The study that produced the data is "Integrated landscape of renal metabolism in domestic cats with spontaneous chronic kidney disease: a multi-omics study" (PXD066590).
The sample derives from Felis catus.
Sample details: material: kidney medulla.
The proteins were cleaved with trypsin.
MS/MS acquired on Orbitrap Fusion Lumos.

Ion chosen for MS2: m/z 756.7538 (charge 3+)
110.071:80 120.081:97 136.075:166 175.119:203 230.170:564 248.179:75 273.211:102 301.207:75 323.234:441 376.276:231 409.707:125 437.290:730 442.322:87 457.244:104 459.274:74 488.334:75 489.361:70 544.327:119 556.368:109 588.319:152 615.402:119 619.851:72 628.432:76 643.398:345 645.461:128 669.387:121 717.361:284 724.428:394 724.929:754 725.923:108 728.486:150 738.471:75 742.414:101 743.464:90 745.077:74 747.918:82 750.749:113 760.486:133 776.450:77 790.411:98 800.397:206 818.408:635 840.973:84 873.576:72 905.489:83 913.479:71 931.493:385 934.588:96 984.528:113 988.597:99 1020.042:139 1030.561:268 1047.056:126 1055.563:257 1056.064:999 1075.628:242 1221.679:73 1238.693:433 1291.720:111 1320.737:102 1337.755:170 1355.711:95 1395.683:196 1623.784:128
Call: [+229.1629]-AGTEETIVYSDIDLK[+229.1629]R
Probability: 0.99
Modified residues: a TMT 6/10/11-plex tag on the N-terminus and a TMT 6/10/11-plex tag on K15
Formula: C94[13C]8H168N22[15N]2O33
Precursor mass error: -0.8 ppm
Bond coverage: 13 of 15
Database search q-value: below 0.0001
From protein: Omega-amidase NIT2 (NIT2, A0ABI7X8I0)
Taxon: Felis catus
Peak annotations:
110.071 80 ?
120.081 97 ?
136.075 166 immonium Y
175.119 203 y1
230.170 564 tag ion
248.179 75 ?
273.211 102 a1
301.207 75 b1
323.234 441 y3^2+
376.276 231 ?
409.707 125 ?
437.290 730 y5^2+
442.322 87 ?
457.244 104 ?
459.274 74 b3
488.334 75 ?
489.361 70 ?
544.327 119 ?
556.368 109 ?
588.319 152 b4
615.402 119 ?
619.851 72 y8^2+
628.432 76 y3-NH3
643.398 345 ?
645.461 128 y3
669.387 121 y9^2+
717.361 284 b5
724.428 394 ?
724.929 754 ?
725.923 108 y10^2+
728.486 150 ?
738.471 75 ?
742.414 101 ?
743.464 90 y4-NH3
745.077 74 ?
747.918 82 ?
750.749 113 precursor-H2O^3+
760.486 133 y4
776.450 77 y11^2+
790.411 98 a6
800.397 206 b6-H2O
818.408 635 b6
840.973 84 y12^2+
873.576 72 y5
905.489 83 y13^2+
913.479 71 b7-H2O
931.493 385 b7
934.588 96 ?
984.528 113 y15^2+
988.597 99 y6
1020.042 139 ?
1030.561 268 b8
1047.056 126 ?
1055.563 257 ?
1056.064 999 ?
1075.628 242 y7
1221.679 73 ?
1238.693 433 y8
1291.720 111 ?
1320.737 102 y9-NH3
1337.755 170 y9
1355.711 95 ?
1395.683 196 b11
1623.784 128 b13